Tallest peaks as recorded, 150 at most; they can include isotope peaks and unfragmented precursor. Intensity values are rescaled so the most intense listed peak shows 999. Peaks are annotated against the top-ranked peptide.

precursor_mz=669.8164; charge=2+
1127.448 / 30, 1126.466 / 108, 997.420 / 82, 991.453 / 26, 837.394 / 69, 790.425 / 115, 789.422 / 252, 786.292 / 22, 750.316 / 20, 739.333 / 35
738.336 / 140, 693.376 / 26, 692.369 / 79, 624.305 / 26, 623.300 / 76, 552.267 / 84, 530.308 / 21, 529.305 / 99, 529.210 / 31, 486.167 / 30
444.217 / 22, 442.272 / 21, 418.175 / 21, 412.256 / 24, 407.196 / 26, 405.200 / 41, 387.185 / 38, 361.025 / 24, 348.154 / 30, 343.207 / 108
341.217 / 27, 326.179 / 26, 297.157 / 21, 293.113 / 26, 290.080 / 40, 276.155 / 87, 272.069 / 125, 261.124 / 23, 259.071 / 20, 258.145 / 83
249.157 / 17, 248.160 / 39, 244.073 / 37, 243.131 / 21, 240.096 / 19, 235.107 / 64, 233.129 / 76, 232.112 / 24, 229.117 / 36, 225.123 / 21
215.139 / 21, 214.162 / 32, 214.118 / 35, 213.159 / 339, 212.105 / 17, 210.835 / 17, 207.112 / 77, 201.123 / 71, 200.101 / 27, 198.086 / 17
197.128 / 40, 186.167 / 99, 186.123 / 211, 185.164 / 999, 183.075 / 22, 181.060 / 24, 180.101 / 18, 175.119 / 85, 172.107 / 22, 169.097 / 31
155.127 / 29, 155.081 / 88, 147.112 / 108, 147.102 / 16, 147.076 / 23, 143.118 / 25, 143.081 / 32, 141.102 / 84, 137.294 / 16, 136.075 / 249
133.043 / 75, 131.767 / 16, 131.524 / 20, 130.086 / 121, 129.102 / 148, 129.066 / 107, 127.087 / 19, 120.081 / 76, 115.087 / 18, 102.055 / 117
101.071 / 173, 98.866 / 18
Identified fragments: 147.112 is y1+, 276.155 is y2+, 405.200 is y3+, 552.267 is y4+, 623.300 is y5+, 738.336 is y6+, 837.394 is y7+, 997.420 is y8+, 1126.466 is y9+, 213.159 is b2+, 129.102 is y1-H2O+, 130.086 is y1-NH3+, 258.145 is y2-H2O+, 387.185 is y3-H2O+, 185.164 is a2+, 201.123 is int(VQ(deam)-CO), 229.117 is int(VQ(deam)), 290.080 is int(Q(deam)C(cam)), 348.154 is int(AFE), 102.055 is Imm-E, 120.081 is Imm-F, 133.043 is Imm-C(cam), 186.167 is a2+ isotope, 214.162 is b2+ isotope, 624.305 is y5+ isotope, 739.333 is y6+ isotope
Possible peptides:
#1 LVQ(deam)C(cam)VDAFEEK, 99%
Modified residues: deamidation on Q3 and carbamidomethylation on C4
Molecular formula: C58H91N13O21S
Calculated monoisotopic mass: 1337.6173 Da
Error: +0.7 ppm
Matched intensity: 50%
Bond coverage: 9 of 10
From protein: Myosin light chain kinase, smooth muscle (MYLK, Q15746)
Location: 1521-1531
Measured neutral mass: 1337.618 Da
Order taken from the database: L1-V2

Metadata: Material from Homo sapiens was analysed. Proteolysis was carried out with trypsin. Ion dissociation was performed by HCD.